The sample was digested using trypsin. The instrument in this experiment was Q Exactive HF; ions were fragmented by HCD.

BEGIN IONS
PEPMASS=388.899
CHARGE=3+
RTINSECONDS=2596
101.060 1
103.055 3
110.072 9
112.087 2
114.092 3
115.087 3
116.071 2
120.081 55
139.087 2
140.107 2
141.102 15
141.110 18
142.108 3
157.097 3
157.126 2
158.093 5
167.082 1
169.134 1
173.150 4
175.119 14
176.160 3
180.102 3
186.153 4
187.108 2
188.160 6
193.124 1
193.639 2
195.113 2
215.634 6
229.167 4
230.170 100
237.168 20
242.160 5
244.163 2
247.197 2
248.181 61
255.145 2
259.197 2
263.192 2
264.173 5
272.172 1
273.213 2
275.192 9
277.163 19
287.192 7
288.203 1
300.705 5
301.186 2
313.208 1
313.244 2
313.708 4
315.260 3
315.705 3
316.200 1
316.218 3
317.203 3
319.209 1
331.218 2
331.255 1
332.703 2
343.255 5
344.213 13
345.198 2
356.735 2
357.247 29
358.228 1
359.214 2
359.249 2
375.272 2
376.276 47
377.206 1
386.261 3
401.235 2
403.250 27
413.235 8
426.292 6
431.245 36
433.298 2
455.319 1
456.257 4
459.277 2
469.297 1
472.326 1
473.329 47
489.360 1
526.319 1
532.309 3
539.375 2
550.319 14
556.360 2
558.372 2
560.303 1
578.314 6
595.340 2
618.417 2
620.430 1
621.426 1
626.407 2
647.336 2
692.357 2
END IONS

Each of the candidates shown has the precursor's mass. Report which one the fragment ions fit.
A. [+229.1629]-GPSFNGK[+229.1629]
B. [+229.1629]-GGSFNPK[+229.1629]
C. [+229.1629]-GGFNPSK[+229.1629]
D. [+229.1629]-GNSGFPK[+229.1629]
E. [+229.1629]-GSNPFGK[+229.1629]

Select B ([+229.1629]-GGSFNPK[+229.1629]).

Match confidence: secure, 98%
Marked peaks:
m/z 120.081: F immonium
m/z 230.170: cleaved tag
m/z 237.168: y2^2+
m/z 259.197: a1
m/z 287.192: b1
m/z 316.218: a2
m/z 344.213: b2
m/z 359.214: y4-NH3^2+
m/z 359.249: y1-NH3
m/z 376.276: y1
m/z 403.250: a3
m/z 413.235: b3-H2O
m/z 431.245: b3
m/z 455.319: y2-H2O
m/z 473.329: y2
m/z 550.319: a4
m/z 560.303: b4-H2O
m/z 578.314: b4
m/z 692.357: b5